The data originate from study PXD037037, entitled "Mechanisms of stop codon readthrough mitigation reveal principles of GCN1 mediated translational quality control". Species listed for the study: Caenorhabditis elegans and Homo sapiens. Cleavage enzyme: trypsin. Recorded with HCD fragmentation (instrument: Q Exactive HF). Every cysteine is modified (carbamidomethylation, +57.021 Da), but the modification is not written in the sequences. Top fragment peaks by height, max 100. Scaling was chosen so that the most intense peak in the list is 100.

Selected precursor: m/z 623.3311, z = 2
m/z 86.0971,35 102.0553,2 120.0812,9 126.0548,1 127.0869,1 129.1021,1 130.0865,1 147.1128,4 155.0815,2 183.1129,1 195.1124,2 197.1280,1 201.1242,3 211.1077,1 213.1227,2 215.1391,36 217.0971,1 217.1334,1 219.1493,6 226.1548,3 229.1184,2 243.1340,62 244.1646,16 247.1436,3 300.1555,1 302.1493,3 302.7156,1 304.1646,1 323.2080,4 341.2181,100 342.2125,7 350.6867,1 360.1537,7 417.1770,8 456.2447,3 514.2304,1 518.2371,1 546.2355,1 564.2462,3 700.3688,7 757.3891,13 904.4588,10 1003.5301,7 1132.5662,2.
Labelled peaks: 147.1128 (y1); 244.1646 (y2); 341.2181 (y3); 456.2447 (y4); 700.3688 (y6); 350.6867 (y6++); 757.3891 (y7); 904.4588 (y8); 1003.5301 (y9); 1132.5662 (y10); 243.1340 (b2); 129.1021 (y1-H2O); 130.0865 (y1-NH3); 226.1548 (y2-H2O); 323.2080 (y3-H2O); 215.1391 (a2); 127.0869 (internal GP-CO); 155.0815 (internal GP); 195.1124 (internal PP); 201.1242 (internal EV-CO); 211.1077 (internal EV-H2O); 219.1493 (internal VF-CO); 229.1184 (internal EV); 247.1436 (internal VF); 302.1493 (internal FGP); 304.1646 (internal VFG); 360.1537 (internal PFD); 417.1770 (internal GPFD); 86.0971 (imm. L/I); 102.0553 (imm. E); 120.0812 (imm. F)
What it could be:
  IEVFGPFDPPK (0.99)
Modifications: none
Elemental formula: C61H88N12O16
Precursor error: +2.8 ppm
Matched intensity: 94%
Bond coverage: 9 of 10
Precursor neutral mass: 1244.648 Da
Order not fixed by the main ion series: P6-F7